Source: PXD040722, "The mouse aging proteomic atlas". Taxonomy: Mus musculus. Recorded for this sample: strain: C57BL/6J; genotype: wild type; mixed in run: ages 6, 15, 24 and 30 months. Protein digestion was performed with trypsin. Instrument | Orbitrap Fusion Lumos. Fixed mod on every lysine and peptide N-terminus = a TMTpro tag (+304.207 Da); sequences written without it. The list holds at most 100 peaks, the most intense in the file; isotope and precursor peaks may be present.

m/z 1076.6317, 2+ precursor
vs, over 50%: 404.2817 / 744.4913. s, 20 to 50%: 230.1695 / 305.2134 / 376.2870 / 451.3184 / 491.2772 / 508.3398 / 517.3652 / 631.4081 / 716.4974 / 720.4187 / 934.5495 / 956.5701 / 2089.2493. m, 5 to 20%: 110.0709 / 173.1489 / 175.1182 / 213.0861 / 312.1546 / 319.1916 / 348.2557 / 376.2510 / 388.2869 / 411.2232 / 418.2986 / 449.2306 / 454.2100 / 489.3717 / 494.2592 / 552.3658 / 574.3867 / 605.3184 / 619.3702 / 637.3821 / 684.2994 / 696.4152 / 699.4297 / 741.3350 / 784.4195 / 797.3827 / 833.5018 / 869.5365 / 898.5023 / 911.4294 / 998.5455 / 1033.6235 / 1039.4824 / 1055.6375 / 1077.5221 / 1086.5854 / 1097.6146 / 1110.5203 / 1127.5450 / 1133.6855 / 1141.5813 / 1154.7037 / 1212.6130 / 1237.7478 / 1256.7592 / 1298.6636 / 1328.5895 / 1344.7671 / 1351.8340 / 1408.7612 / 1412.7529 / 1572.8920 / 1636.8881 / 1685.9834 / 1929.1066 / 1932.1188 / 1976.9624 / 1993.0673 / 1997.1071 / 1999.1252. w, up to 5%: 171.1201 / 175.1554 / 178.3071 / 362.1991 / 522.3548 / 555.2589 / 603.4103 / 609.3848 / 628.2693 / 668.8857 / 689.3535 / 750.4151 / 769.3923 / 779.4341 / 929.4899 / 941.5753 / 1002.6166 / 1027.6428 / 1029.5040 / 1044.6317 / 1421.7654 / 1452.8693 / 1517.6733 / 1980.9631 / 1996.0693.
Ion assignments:
451.3184  y1 +K
508.3398  y2 +G
637.3821  y3 +E
784.4195  y4 +M(ox)
998.5455  y6 +TI
1097.6146  y7 +V
1408.7612  y10 +PDV
404.2817  b1 +V
517.3652  b2 +I
574.3867  b3 +G
631.4081  b4 +G
744.4913  b5 +L
956.5701  b7 +PD
1055.6375  b8 +V
1154.7037  b9 +V
619.3702  y3-H2O
720.4187  y4-CH4SO
833.5018  y5-CH4SO
934.5495  y6-CH4SO
1033.6235  y7-CH4SO
1344.7671  y10-CH4SO
1237.7478  b10-H2O
376.2870  a1
489.3717  a2
603.4103  a4
716.4974  a5
1027.6428  a8
1044.6317  precursor-CH4SO^2
213.0861  PD internal
312.1546  PDV internal
411.2232  PDVV internal
305.2134  tag ion
Leading candidate: VIGGLPDVVTIM(ox)EGK, 0.99
Formula: C84[13C]14H168N18[15N]4O28S
Share of listed intensity explained: 58%
Backbone bonds with an ion: 12 of 14
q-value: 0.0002
Protein: Myomesin 2 (Myom2, Q14BI5)
Protein positions: 1346-1360
Taxon: Mus musculus
Precursor neutral mass: 2151.249 Da